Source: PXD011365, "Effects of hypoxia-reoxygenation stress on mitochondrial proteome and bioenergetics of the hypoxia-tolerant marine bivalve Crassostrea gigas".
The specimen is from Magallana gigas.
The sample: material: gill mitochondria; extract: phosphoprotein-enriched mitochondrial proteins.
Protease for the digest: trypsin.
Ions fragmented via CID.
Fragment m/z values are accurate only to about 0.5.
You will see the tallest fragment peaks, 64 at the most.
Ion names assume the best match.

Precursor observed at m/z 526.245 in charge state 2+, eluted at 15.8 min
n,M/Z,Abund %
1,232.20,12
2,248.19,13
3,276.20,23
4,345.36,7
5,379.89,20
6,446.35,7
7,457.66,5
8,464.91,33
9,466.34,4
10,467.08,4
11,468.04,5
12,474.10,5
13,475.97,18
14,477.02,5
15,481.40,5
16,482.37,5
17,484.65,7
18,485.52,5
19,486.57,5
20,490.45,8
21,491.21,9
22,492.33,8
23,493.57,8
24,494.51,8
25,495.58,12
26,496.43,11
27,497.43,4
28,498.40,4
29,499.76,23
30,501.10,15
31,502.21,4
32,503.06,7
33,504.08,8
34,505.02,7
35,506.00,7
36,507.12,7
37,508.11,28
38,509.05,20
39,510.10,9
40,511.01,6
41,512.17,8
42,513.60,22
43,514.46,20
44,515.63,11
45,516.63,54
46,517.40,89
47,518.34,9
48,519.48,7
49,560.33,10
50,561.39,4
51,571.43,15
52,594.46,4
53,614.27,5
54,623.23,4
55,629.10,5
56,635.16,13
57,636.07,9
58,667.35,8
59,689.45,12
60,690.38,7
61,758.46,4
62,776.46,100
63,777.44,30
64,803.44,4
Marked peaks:
232.20,y2
446.35,y4
560.33,y5
689.45,y6
776.46,y7
475.97,y8 2+
276.20,b2
758.46,y7-H2O
803.44,b7-NH3
248.19,a2
517.40,parent-H2O 2+
561.39,y5 iso1
777.44,y7 iso1
Best candidate: TC(pam)SENTIGR
ID confidence: probable
Not ruled out: none
Calculated monoisotopic mass: 1050.4764 Da
Share of listed intensity explained: 38%
Bond coverage: 6 of 8
Neutral mass: 1050.475 Da
Order not shown by the fragments: T6-I7, G8-R9